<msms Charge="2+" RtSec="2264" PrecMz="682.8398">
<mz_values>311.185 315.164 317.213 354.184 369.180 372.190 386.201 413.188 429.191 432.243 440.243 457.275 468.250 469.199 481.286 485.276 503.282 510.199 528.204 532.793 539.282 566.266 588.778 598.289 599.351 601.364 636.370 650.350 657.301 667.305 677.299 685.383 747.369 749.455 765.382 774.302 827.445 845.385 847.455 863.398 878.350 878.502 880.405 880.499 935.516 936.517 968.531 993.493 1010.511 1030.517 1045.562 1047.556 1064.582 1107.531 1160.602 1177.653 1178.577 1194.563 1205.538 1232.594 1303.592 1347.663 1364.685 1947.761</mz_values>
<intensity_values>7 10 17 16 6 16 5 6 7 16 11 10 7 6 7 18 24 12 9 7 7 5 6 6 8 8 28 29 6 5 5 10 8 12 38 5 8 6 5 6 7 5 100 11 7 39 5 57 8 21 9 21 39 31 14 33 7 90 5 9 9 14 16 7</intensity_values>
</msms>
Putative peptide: AVSNLDDFADIGK
Match probability: 0.99
Other contenders: -
Chemical formula: C59H93N15O22 | Error: +2.3 ppm | Cleavages seen: 9 of 12 | Source protein: Kef-type K+ transport system, membrane component KefB (SAMN05444388_11675, A0A1M5VAH9) | Species: Flavobacterium johnsoniae | Precursor neutral mass: 1363.665 Da | Order not fixed by the main ion series: A1-V2, I11-K13
Explained peaks: {"y8": 880.405, "y11": 1194.563, "y9": 993.493, "y7": 765.382, "y10": 1107.531, "y6": 650.350, "y5": 503.282, "b5": 485.276, "y3": 317.213, "b4": 372.190, "b4-H2O": 354.184, "y4": 432.243, "internal SNL": 315.164, "a5": 457.275, "y7-H2O": 747.369, "b5-NH3": 468.250, "y11-H2O++": 588.778}
Probable co-eluting peptide: SVIQGEIGVYGIK [z=2] - y6 636.370, y7 749.455, y8 878.502, y9 935.516

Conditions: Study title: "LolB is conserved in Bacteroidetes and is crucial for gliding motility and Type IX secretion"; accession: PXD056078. Sample: Flavobacterium johnsoniae. enzyme=trypsin. Instrument for these spectra: timsTOF Pro.